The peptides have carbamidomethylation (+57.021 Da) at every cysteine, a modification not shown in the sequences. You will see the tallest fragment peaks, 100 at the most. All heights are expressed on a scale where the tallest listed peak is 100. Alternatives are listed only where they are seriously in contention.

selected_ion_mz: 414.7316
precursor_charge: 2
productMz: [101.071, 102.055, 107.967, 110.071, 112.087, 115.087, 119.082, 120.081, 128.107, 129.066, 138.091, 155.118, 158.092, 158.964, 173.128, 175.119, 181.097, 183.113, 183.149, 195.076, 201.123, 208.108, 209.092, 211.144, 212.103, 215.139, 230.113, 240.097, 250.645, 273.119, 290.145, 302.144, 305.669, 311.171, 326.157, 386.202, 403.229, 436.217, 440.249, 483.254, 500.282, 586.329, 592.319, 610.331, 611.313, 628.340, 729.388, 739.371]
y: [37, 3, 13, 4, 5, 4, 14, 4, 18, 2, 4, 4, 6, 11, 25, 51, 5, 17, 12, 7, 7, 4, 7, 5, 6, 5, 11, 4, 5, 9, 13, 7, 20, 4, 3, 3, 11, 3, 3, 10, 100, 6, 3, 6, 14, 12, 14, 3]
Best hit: VTQPLDR
Posterior probability: 99%
PTMs: none | Elemental formula: C35H61N11O12 | Precursor error: -1.8 ppm | Cleavages seen: 6 of 6 | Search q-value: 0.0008 | Observed mass: 827.449 Da
What each peak is:
175.119 → y1
290.145 → y2
403.229 → y3
500.282 → y4
250.645 → y4++
628.340 → y5
729.388 → y6
201.123 → b2
158.092 → y1-NH3
273.119 → y2-NH3
386.202 → y3-NH3
483.254 → y4-NH3
610.331 → y5-H2O
611.313 → y5-NH3
305.669 → y5-H2O++
183.113 → b2-H2O
311.171 → b3-H2O
173.128 → a2
183.149 → internal PL-CO
211.144 → internal PL
212.103 → internal TQ-H2O
230.113 → internal TQ
440.249 → internal TQPL
101.071 → imm. Q
112.087 → imm. R-NH3

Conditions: Source species: Rattus norvegicus. Experimental condition: method: nanoLC-MS/MS, data-dependent acquisition, label-free. Peptides were generated by digestion with trypsin.